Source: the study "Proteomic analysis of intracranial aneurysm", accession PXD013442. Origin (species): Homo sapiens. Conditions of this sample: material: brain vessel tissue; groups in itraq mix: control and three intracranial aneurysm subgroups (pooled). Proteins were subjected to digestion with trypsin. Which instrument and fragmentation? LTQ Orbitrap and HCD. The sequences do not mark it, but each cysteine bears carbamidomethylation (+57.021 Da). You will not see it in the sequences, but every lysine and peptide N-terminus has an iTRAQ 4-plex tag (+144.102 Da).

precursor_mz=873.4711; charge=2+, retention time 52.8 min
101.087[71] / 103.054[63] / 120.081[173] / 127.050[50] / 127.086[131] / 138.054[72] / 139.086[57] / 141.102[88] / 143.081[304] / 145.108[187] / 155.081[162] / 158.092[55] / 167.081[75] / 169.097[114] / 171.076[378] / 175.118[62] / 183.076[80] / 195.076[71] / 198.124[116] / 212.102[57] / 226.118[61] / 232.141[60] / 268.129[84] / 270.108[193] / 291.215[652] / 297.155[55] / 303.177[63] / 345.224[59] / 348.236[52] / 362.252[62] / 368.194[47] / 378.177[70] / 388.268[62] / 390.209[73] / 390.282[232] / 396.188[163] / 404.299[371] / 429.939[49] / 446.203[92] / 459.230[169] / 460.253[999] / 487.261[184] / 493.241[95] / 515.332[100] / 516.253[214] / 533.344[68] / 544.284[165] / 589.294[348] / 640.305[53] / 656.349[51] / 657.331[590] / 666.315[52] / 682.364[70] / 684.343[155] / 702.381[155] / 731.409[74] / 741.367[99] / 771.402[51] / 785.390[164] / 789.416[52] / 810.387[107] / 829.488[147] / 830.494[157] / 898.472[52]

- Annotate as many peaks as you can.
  {"tag ion": 145.108, "b1": 232.141, "y1": 291.215, "internal QPA": 297.155, "b2": 345.224, "y2": 404.299, "b3": 460.253, "y3-H2O": 515.332, "y3": 533.344, "b4": 589.294, "b5": 702.381, "b6-H2O": 771.402, "b6": 789.416, "y6": 829.488, "y6 iso1": 830.494}

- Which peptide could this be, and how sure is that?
  SLDEISQPAQELK - 0.99

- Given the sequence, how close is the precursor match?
  Error in ppm: -10.0 (calculated m/z 873.4798).